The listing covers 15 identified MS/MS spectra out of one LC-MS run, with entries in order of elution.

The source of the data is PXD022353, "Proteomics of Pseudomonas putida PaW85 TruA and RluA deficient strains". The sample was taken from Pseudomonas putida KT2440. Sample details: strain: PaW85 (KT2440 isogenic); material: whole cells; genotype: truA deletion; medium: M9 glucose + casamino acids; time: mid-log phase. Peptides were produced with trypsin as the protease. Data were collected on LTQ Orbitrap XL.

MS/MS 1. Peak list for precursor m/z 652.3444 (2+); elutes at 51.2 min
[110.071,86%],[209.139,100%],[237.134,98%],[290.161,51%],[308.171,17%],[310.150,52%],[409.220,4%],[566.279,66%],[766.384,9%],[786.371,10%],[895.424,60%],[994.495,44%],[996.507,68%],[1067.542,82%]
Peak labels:
786.371 → y7
996.507 → y9 +PL
1067.542 → y10 +A
237.134 → b2 +HV
308.171 → b3 +A
290.161 → b3-H2O
209.139 → a2
110.071 → imm(H)
First choice: HVAPLPAEDQAR - probable, 90%
Chemical formula: C56H90N18O18

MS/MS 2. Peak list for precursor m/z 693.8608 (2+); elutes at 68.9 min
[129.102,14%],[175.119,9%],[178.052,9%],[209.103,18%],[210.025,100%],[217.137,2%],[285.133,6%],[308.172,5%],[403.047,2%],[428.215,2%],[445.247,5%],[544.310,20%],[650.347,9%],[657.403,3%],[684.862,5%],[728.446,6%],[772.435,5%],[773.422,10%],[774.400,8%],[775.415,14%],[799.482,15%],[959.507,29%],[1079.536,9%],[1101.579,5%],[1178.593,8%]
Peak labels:
175.119 → y1 +R
445.247 → y5
544.310 → y6 +V
657.403 → y7 +L
728.446 → y8 +A
799.482 → y9 +A
959.507 → y10 +C[Carbamidomethyl]
650.347 → y13++ +PDK
428.215 → b4
684.862 → parent-H2O++
First choice: SPDKC[Carbamidomethyl]AALVAAGAR - confident, 99%
Chemical formula: C57H99N19O19S

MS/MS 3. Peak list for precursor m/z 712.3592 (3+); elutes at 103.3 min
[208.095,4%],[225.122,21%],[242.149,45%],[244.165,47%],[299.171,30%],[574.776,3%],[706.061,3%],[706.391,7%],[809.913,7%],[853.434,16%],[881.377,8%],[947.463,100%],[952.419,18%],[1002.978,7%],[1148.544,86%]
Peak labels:
244.165 → y2 +PK
881.377 → y8
952.419 → y9 +A
1148.544 → y11 +PV
574.776 → y11++
809.913 → y16++
853.434 → y17++ +S
947.463 → y19++ +GM
242.149 → b2 +LQ
299.171 → b3 +G
1002.978 → y20-NH3++
225.122 → b2-NH3
First choice: LQGMSTLGAKPVASGC[Carbamidomethyl]TMTPK - probable, 90%
Chemical formula: C89H155N25O29S3

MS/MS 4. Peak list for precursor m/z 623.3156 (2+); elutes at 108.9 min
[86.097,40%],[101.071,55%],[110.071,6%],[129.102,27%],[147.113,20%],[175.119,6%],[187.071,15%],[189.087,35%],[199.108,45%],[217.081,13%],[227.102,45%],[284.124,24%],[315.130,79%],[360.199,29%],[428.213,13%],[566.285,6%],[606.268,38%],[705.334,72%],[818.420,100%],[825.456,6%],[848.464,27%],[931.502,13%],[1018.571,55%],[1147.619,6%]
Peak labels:
175.119 → y1 +R
360.199 → y3 +QG
606.268 → y5 +MD
705.334 → y6 +V
818.420 → y7 +L
931.502 → y8 +I
187.071 → b2 +AD
315.130 → b3 +Q
428.213 → b4 +I
86.097 → imm(L/I)
101.071 → imm(Q)
First choice: ADQILVMDQGR - confident, 99%
Chemical formula: C51H88N16O18S

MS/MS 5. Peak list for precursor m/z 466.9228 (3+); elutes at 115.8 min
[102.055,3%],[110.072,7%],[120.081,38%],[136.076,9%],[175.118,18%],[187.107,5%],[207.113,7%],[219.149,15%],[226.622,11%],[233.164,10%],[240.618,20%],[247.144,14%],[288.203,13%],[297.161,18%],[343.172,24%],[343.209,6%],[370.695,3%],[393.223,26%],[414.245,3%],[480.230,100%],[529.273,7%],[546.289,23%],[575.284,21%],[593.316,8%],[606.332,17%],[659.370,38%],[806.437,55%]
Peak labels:
175.118 → y1 +R
288.203 → y2 +L
546.289 → y4 +EE
659.370 → y5 +I
806.437 → y6 +F
343.172 → b3 +RAD
480.230 → b4 +H
240.618 → b4++
593.316 → b5 +I
297.161 → b5++
370.695 → b6++ +F
102.055 → imm(E)
110.072 → imm(H)
120.081 → imm(F)
First choice: RADHIFIEELR - confident, 99%
Chemical formula: C62H99N19O18

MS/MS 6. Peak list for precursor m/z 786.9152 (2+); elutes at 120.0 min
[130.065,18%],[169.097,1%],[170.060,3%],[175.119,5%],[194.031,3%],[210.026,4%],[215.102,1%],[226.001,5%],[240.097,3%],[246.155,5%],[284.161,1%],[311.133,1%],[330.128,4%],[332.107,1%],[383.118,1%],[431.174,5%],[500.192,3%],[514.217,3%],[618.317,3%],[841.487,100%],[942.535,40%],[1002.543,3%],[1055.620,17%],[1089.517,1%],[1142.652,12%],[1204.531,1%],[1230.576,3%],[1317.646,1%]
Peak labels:
175.119 → y1 +R
246.155 → y2 +A
841.487 → y8
942.535 → y9 +T
1055.620 → y10 +L
1142.652 → y11 +S
215.102 → b2 +VD
330.128 → b3 +D
431.174 → b4 +T
332.107 → internal DDT
First choice: VDDTSLTPSAQVLAR - confident, 99%
Chemical formula: C66H113N19O25

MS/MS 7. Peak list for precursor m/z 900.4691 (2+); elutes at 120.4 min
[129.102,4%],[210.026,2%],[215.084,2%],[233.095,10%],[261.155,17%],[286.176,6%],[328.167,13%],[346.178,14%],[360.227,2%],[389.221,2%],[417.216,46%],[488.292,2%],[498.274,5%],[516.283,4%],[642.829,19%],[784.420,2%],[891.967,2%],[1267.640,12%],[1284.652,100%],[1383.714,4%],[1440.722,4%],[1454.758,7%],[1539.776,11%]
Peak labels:
261.155 → y2 +NK
360.227 → y3 +V
1284.652 → y11
642.829 → y11++
1383.714 → y12 +V
1454.758 → y13 +A
784.420 → y14++ +I
233.095 → b2 +MT
346.178 → b3 +I
417.216 → b4 +A
516.283 → b5 +V
1440.722 → b13
1539.776 → b14 +V
129.102 → y1-H2O
215.084 → b2-H2O
328.167 → b3-H2O
498.274 → b5-H2O
389.221 → a4
488.292 → a5
286.176 → internal TIA
First choice: MTIAVPAERVENEVNK - probable, 90%
Chemical formula: C76H130N22O26S

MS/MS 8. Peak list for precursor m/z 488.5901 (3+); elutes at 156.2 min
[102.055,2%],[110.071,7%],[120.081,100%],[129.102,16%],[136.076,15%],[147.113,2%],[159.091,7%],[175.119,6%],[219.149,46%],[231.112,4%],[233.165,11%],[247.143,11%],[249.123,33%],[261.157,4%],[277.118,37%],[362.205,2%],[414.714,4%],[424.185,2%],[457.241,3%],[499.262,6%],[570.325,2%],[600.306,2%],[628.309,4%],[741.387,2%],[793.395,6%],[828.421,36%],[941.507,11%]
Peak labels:
147.113 → y1 +K
261.157 → y2 +N
362.205 → y3 +T
499.262 → y4 +H
628.309 → y5 +E
741.387 → y6 +L
828.421 → y7 +S
414.714 → y7++
941.507 → y8 +I
247.143 → b2 +VF
129.102 → y1-H2O
600.306 → y10-H2O++
219.149 → a2
249.123 → internal FE-CO
277.118 → internal FE
424.185 → internal FEF
102.055 → imm(E)
110.071 → imm(H)
120.081 → imm(F)
First choice: VFEFISLEHTNK - confident, 99%
Chemical formula: C68H102N16O20

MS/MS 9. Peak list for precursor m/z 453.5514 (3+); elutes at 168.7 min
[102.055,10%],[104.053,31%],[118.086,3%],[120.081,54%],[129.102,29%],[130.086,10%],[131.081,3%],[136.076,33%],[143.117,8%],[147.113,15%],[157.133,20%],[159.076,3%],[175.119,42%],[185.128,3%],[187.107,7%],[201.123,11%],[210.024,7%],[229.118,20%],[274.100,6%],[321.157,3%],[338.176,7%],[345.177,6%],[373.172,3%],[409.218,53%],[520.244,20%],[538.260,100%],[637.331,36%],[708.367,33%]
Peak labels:
175.119 → y1 +R
409.218 → y3 +AY
538.260 → y4 +E
637.331 → y5 +V
708.367 → y6 +A
159.076 → b2 +AS
274.100 → b3 +D
373.172 → b4 +V
520.244 → b5 +F
321.157 → y2-NH3
131.081 → a2
345.177 → a4
201.123 → internal VE-CO
229.118 → internal VE
102.055 → imm(E)
104.053 → imm(M)
120.081 → imm(F)
136.076 → imm(Y)
First choice: ASDVFMAVEAYR - confident, 99%
Chemical formula: C60H91N15O19S

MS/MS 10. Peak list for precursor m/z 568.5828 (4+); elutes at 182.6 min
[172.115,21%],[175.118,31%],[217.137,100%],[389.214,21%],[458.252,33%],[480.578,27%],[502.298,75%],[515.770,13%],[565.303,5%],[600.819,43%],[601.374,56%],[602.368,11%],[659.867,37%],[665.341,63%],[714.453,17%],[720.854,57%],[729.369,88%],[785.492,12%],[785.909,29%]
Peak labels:
175.118 → y1 +R
389.214 → y3 +VD
502.298 → y4 +L
601.374 → y5 +V
714.453 → y6 +L
785.492 → y7 +A
602.368 → b11++
659.867 → b12++ +D
First choice: HKVILTPLAETDPAALVLVDR - probable, 90%
Chemical formula: C103H175N27O30

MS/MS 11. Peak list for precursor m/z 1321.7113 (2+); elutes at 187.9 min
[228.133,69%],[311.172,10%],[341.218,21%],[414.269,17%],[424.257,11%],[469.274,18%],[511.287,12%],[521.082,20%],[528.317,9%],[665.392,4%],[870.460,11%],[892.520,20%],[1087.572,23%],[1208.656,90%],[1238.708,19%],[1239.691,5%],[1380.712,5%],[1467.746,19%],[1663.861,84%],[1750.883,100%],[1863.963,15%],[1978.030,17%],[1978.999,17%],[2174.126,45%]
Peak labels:
414.269 → y4
528.317 → y5 +N
870.460 → y8 +NLD
1208.656 → y11 +PQL
1380.712 → y13 +GD
1467.746 → y14 +S
1663.861 → y16 +PV
1750.883 → y17 +S
1863.963 → y18 +I
1978.030 → y19 +N
2174.126 → y21 +PV
1087.572 → y21++
228.133 → b2 +VQ
341.218 → b3 +L
469.274 → b4 +Q
665.392 → b6 +PV
892.520 → b8 +NI
511.287 → y5-NH3
311.172 → internal PVN
First choice: VQLQPVNISPVSGDPQLNLDNPIGK - confident, 99%
Chemical formula: C116H192N32O38

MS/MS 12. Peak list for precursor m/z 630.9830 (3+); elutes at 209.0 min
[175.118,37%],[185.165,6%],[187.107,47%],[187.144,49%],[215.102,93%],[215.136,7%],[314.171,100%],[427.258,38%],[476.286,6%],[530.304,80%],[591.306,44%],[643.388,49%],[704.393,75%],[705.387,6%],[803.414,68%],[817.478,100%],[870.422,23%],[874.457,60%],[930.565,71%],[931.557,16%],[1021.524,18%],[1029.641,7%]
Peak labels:
175.118 → y1 +R
530.304 → y4 +QQV
643.388 → y5 +I
803.414 → y6 +C[Carbamidomethyl]
874.457 → y7 +A
1021.524 → y8 +F
215.136 → b2 +TL
870.422 → b8
187.144 → a2
First choice: TLNDPESLFAC[Carbamidomethyl]IQQVR - probable, 90%
Chemical formula: C81H131N23O27S

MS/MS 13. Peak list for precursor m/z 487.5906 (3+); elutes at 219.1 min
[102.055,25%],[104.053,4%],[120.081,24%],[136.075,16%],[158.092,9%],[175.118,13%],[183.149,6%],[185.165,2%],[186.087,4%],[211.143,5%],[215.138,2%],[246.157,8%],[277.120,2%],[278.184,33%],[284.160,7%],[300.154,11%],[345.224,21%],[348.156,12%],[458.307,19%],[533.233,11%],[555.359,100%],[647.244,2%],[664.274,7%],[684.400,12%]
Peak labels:
175.118 → y1 +R
246.157 → y2 +A
345.224 → y3 +V
458.307 → y4 +L
555.359 → y5 +P
278.184 → y5++
684.400 → y6 +E
186.087 → b2 +NA
533.233 → b5 +FEA
664.274 → b6 +M
647.244 → b6-NH3
158.092 → a2
183.149 → internal PL-CO
211.143 → internal PL
277.120 → internal FE
348.156 → internal AFE
102.055 → imm(E)
104.053 → imm(M)
120.081 → imm(F)
First choice: NAFEAMIEPLVAR - confident, 99%
Chemical formula: C65H105N17O19S

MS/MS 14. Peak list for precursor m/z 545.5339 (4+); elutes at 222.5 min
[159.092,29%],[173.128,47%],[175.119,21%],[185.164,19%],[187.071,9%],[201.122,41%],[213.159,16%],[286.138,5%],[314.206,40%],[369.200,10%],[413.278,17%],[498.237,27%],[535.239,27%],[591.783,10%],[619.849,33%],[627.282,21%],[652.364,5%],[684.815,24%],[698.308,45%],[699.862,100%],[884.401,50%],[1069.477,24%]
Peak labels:
175.119 → y1 +R
369.200 → y3 +GH
498.237 → y4 +E
627.282 → y5 +E
698.308 → y6 +A
884.401 → y7 +W
1069.477 → y9 +GQ
535.239 → y9++
591.783 → y10++ +L
684.815 → y12++ +GE
201.122 → b2 +TV
314.206 → b3 +L
413.278 → b4 +V
173.128 → a2
185.164 → internal VL-CO
187.071 → internal GE
213.159 → internal VL
286.138 → internal LGD
159.092 → imm(W)
First choice: TVLVLGDIGELGQWAEEGHR - confident, 99%
Chemical formula: C96H151N27O31

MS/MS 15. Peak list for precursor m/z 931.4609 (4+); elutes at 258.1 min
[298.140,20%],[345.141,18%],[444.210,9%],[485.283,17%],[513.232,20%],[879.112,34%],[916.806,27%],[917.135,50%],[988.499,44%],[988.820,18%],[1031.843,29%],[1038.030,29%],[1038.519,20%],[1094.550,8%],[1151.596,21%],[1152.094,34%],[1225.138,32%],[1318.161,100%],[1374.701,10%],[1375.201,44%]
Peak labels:
485.283 → y9++
988.499 → y18++
1038.030 → y19++ +V
1151.596 → y21++ +NL
1225.138 → y22++ +F
1318.161 → y24++ +GE
879.112 → y24+++
1374.701 → y25++ +L
916.806 → y25+++
988.820 → y27+++ +SE
1031.843 → y28+++ +E
444.210 → b4
298.140 → b3-H2O
513.232 → b5-H2O
345.141 → internal SEQ
917.135 → y25+++ isotope
1152.094 → y21++ isotope
First choice: VSEQSVESELGEFNLVTYRDAVEGDVHMALTLGK - probable, 90%
Chemical formula: C161H256N42O57S